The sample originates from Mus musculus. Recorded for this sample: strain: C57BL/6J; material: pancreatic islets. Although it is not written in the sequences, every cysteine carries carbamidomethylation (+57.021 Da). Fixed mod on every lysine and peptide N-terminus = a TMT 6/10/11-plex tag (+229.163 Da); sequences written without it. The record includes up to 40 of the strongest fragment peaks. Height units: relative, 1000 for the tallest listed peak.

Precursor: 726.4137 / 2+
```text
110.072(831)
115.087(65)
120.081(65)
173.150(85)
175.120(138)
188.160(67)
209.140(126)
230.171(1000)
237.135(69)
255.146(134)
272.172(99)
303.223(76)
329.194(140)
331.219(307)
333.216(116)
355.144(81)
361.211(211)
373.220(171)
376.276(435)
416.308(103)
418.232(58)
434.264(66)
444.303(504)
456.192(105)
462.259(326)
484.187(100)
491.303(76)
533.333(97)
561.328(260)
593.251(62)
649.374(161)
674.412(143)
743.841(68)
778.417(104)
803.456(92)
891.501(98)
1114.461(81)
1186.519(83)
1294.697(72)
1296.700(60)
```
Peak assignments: 230.171 whole tag, 333.216 a1, 361.211 b1, 376.276 y1, 434.264 a2, 462.259 b2, 491.303 y2, 533.333 a3, 561.328 b3, 649.374 y4, 674.412 b4, 778.417 y5, 803.456 b5, 891.501 y6
Peptide: MTVIEGTN(deam)K (confidence 99%)
Chemical formula: C57[13C]8H112N12[15N]2O20S
Calculated monoisotopic mass: 1450.8107 Da
Source protein: Vascular endothelial growth factor receptor 1 (Flt1, P35969)
Protein positions: 510-518
Species: Mus musculus